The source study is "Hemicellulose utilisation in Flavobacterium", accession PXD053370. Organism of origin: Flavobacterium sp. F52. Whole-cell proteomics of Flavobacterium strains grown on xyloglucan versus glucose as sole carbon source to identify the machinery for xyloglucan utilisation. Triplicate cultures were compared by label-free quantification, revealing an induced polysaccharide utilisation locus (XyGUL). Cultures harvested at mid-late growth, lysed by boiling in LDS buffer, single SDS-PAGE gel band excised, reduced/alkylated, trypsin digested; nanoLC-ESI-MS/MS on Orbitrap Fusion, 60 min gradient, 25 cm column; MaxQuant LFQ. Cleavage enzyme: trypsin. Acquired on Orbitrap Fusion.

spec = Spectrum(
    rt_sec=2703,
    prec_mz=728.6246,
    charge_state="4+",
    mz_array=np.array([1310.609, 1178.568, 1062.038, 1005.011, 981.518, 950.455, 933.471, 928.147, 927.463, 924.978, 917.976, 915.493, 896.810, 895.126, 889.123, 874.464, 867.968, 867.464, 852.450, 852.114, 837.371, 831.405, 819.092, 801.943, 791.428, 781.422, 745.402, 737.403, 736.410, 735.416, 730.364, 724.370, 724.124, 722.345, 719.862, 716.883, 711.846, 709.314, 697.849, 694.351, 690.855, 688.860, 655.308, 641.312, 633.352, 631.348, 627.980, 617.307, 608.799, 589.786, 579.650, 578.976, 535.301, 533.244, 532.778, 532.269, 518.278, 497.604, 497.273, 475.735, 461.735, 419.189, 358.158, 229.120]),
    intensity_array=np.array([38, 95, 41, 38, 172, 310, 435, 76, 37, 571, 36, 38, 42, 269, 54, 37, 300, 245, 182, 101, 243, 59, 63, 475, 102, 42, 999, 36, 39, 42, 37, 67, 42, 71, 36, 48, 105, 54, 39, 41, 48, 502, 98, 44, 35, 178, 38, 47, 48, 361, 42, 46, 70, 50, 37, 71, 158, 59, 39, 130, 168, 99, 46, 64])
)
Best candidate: LDEVDHQILDMLIDNTRVPFTDIAK
Estimated confidence: very strong
Could also be: none
Chemical formula: C128H207N33O42S
Intensity explained: 79%
Backbone bonds with an ion: 14 of 24
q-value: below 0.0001
Protein: AsnC family transcriptional regulator (asnC_4, A0A1G5FPL7)
Location: 6-30
Peak annotations: [(229.120, "b2"), (358.158, "b3"), (419.189, "b7^2"), (475.735, "b8^2"), (497.273, "y13^3"), (497.604, "y13^3 iso1"), (532.269, "b9^2"), (589.786, "b10^2"), (631.348, "y11^2"), (655.308, "b11^2"), (688.860, "y12^2"), (709.314, "b6"), (711.846, "b12^2"), (724.124, "prec-H2O^4"), (724.370, "prec-NH3^4"), (745.402, "y13^2"), (791.428, "y7"), (801.943, "y14^2"), (819.092, "y21^3"), (837.371, "b7"), (852.114, "y22^3"), (852.450, "y22^3 iso1"), (867.464, "y15^2"), (867.968, "y15^2 iso1"), (895.126, "y23^3"), (924.978, "y16^2"), (933.471, "y24^3"), (950.455, "b8"), (981.518, "y17^2"), (1178.568, "b10")]